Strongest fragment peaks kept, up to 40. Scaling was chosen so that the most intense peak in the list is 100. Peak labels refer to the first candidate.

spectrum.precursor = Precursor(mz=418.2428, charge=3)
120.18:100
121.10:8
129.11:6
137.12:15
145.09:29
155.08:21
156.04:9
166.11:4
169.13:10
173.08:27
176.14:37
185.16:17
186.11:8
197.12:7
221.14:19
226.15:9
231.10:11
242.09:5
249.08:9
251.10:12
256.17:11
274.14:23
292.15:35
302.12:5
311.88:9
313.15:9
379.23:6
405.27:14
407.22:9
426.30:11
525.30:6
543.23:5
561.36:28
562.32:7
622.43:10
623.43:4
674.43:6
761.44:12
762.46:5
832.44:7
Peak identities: 155.08 y1+, 292.15 y2+, 405.27 y3+, 561.36 y5+, 674.43 y6+, 761.44 y7+, 832.44 y8+, 311.88 y9+++, 249.08 b2+, 137.12 y1-H2O+, 274.14 y2-H2O+, 543.23 y5-H2O+, 231.10 b2-H2O+, 302.12 b3-H2O+, 221.14 a2+, 120.18 imm(F), 562.32 y5+ 13C, 762.46 y7+ 13C
Peptide matches:
* FTATASLGVIHK[Label:13C(6)15N(2)], probability 0.99
Modifications: a heavy SILAC label on K12; Elemental formula: C51[13C]6H93N13[15N]2O16; Calculated mass: 1251.7067 Da; Protein match: 26S proteasome non-ATPase regulatory subunit 1 (PSMD1, Q99460); Location: 402-413; Species: Homo sapiens; Order taken from the database: F1-T2, G8-V9

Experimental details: The sample was prepared from Homo sapiens. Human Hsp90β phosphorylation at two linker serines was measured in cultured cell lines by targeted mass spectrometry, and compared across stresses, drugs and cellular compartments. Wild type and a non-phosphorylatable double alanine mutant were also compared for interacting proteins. Instrument = Orbitrap Fusion. Fragments were measured at unit resolution, so match them within 0.5 m/z.